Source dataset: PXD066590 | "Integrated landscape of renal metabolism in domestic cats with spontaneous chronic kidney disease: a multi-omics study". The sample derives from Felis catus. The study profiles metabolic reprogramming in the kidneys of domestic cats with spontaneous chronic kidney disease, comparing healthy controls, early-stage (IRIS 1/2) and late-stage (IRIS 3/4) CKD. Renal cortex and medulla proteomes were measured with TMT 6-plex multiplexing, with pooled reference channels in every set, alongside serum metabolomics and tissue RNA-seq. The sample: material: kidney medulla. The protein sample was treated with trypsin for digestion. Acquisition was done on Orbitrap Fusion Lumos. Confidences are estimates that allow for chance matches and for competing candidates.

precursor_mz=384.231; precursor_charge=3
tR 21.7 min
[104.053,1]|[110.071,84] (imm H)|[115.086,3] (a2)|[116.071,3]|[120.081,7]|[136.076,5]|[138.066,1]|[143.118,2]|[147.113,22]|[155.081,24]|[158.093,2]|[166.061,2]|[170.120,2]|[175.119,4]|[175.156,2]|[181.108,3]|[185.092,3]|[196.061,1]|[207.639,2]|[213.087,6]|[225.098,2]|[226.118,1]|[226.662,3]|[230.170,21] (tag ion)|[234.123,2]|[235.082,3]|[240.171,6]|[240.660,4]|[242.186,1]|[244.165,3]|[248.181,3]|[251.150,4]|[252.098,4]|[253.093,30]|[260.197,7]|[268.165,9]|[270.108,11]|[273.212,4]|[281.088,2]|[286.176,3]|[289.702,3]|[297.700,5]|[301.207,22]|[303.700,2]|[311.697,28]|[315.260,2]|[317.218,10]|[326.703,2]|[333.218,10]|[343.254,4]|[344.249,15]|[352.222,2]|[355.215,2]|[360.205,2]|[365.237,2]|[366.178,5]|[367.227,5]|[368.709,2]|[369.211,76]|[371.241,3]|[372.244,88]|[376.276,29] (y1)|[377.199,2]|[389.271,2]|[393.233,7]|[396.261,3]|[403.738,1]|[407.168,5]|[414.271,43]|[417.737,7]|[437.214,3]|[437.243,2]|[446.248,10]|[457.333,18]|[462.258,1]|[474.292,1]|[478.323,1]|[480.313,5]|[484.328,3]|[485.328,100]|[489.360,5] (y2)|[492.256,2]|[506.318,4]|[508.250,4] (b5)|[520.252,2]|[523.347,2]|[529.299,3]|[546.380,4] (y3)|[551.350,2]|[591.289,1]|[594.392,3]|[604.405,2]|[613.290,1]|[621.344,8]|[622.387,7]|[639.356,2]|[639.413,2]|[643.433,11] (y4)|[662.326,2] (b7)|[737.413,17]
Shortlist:
1. AAIHDPGLK(tmt): 40%
2. something unlisted: 60%
Observed mass: 1149.671 Da